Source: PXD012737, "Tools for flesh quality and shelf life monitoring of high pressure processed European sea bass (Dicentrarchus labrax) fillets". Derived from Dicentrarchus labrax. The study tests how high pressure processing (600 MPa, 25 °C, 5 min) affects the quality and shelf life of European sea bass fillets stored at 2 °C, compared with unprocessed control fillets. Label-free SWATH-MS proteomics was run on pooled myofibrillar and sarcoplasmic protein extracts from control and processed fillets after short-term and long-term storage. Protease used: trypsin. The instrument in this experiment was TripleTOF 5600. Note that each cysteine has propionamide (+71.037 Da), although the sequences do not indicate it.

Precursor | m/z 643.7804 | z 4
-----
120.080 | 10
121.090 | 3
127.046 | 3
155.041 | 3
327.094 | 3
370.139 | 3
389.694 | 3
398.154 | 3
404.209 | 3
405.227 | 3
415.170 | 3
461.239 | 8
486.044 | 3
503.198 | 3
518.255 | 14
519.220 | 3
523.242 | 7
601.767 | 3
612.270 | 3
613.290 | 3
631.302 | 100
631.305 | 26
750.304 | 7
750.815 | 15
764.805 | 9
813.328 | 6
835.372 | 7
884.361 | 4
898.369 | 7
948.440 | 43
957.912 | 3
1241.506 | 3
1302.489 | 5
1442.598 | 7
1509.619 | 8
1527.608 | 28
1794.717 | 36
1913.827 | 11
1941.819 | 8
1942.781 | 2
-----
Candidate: GEQGTQGDEGNPGDKGDLGESGEGGPK (60%)
Precursor neutral mass: 2571.092 Da
Peak assignments: y11++ = 523.242; y7-H2O+ = 613.290; y7+ = 631.305; b17-NH3++ = 813.328; b19-NH3++ = 898.369; y20++ = 957.912; b16-H2O+ = 1509.619; b16+ = 1527.608; b19-H2O+ = 1794.717; b20+ = 1941.819